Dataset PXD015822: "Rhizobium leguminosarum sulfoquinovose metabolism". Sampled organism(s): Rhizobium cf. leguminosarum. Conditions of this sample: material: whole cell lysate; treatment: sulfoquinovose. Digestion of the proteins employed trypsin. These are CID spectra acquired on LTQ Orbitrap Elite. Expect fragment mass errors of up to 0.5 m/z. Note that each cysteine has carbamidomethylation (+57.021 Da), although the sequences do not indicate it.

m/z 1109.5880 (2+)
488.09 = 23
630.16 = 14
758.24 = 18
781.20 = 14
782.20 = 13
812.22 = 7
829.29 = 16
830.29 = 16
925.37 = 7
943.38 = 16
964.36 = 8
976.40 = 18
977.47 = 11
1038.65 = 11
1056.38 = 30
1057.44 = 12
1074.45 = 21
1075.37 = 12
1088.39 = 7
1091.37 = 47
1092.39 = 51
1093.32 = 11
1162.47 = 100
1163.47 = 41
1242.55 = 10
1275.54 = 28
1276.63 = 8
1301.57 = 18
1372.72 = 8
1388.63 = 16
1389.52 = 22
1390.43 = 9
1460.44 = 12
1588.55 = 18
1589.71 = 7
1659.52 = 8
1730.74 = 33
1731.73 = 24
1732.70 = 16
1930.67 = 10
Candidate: EMLIDEVLLGEFAQAASLIR
Confidence in the match: confident, 99%
Other contenders: -
Mods: none | Molecular formula: C99H164N24O31S | Calculated monoisotopic mass: 2217.1715 Da | Share of listed intensity explained: 72% | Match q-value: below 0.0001 | Order taken from the database: E1-I4, D5-V7, G10-E11, S17-L18, I19-R20
Assignments: y4+ (488.09) | y6+ (630.16) | y7+ (758.24) | b7-H2O+ (812.22) | y8+ (829.29) | b7+ (830.29) | b8-H2O+ (925.37) | b8+ (943.38) | y9+ (976.40) | y9+ isotope (977.47) | b9+ (1056.38) | b9+ isotope (1057.44) | y10-NH3+ (1088.39) | y11+ (1162.47) | y11+ isotope (1163.47) | b11+ (1242.55) | y12+ (1275.54) | y12+ isotope (1276.63) | y13+ (1388.63) | b12+ (1389.52) | b12+ isotope (1390.43) | b13+ (1460.44) | b14+ (1588.55) | b14+ isotope (1589.71) | b15+ (1659.52) | b16+ (1730.74) | y16+ (1731.73) | y16+ isotope (1732.70) | b18+ (1930.67)